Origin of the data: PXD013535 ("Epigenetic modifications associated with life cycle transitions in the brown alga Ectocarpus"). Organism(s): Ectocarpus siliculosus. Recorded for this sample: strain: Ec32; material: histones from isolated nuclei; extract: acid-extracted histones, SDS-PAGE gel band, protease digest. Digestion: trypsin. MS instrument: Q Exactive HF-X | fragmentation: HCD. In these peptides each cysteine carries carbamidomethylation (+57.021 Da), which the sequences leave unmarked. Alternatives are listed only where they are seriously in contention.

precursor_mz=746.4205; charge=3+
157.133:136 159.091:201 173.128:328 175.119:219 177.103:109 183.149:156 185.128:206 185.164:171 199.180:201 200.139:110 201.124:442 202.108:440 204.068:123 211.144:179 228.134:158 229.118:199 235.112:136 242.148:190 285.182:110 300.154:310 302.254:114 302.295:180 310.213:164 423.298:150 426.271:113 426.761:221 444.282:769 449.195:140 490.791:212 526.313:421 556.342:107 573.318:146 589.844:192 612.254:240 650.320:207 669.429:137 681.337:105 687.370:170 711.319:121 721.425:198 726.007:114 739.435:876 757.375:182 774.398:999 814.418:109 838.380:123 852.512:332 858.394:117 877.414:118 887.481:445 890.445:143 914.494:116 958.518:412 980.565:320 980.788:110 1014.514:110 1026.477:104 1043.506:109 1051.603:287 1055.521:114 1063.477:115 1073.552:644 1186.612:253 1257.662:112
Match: IPIVTGSALQALDAISNEPSIK
Probability: 0.99
Competing matches: none in contention
Modified residues: none | Molecular formula: C99H169N25O33 | Theoretical neutral mass: 2236.2315 Da | Error: +3.7 ppm | Share of listed intensity explained: 61% | Bond coverage: 13 of 21 | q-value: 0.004 | Protein match: Elongation factor Tu, chloroplastic (tufA, D1J725) | Protein positions: 168-189 | Measured neutral mass: 2236.240 Da
Ion assignments: y4 444.282 | y5 573.318 | y6 687.370 | y7 774.398 | y8 887.481 | y9 958.518 | y10 1073.552 | y11 1186.612 | y12 1257.662 | b2 211.144 | b4 423.298 | b8 739.435 | b9 852.512 | b10 980.565 | b11 1051.603 | y4-H2O 426.271 | y7-NH3 757.375 | y10-H2O 1055.521 | b8-H2O 721.425 | a2 183.149 | int AL-CO 157.133 | int VT-CO 173.128 | int AL 185.128 | int VT 201.124 | int LD 229.118 | int LQ 242.148 | int ALD 300.154 | int PIV 310.213